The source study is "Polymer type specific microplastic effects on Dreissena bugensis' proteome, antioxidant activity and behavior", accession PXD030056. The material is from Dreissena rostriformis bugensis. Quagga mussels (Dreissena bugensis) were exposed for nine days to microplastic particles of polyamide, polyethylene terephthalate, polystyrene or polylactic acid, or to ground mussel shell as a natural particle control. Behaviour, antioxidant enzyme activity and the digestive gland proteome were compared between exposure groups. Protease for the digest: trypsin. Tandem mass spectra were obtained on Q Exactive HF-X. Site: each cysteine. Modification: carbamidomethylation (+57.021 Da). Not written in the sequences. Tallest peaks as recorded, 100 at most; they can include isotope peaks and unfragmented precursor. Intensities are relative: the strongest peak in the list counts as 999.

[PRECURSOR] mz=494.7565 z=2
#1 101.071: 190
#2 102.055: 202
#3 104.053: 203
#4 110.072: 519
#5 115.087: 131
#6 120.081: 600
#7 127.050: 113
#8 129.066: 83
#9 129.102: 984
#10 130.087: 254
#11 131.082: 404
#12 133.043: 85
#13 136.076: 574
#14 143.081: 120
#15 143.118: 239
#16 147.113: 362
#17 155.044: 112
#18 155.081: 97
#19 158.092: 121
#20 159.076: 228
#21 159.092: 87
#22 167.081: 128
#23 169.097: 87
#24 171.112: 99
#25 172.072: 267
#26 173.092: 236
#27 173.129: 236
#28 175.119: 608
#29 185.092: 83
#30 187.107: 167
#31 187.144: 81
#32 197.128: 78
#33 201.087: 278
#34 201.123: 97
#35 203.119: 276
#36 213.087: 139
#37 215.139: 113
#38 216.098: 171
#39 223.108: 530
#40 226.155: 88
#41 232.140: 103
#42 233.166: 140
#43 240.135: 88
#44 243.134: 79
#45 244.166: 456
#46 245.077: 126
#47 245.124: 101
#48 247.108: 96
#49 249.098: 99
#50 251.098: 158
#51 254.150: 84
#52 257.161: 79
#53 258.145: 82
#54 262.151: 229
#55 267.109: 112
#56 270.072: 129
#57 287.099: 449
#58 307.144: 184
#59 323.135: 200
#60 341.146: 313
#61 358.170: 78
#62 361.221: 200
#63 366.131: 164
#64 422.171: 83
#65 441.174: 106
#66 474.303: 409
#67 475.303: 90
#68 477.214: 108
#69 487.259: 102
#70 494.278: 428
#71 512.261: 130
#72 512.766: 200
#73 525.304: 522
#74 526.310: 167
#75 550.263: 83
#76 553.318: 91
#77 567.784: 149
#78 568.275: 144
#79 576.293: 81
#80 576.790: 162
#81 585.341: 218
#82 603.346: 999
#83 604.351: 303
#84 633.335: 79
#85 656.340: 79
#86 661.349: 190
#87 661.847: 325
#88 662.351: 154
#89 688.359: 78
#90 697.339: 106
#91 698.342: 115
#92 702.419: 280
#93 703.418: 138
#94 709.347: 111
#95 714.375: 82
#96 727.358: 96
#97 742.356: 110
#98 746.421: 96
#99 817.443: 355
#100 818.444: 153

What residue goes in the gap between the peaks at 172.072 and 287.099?
A gap of 115.027 fits aspartate (D), residue mass 115.027.

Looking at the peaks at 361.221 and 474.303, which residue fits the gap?
Measured gap 113.082 versus residue mass 113.084: a match to leucine or isoleucine (L/I).

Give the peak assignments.
y1+ +R (175.119), y2+ +S (262.151), y3+ +V (361.221), y4+ +L (474.303), y5+ +E (603.346), y6+ +V (702.419), y7+ +D (817.443), b2+ +GN (172.072), b3+ +D (287.099), b7+ (727.358), y1-NH3+ (158.092), y2-NH3+ (245.124), y5-H2O+ (585.341), b2-NH3+ (155.044), b3-NH3+ (270.072), b7-H2O+ (709.347), imm E (102.055), y4+ 13C (475.303), y5+ 13C (604.351), y6+ 13C (703.418), y7+ 13C (818.444)

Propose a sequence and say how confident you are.
GNDVELVSR
Match confidence: confident

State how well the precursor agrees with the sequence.
We calculate m/z 494.7565, so the error is -0.1 ppm.

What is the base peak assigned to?
Peak at m/z 603.346, assigned y5+: the last 5 residues (ELVSR), charge 1+.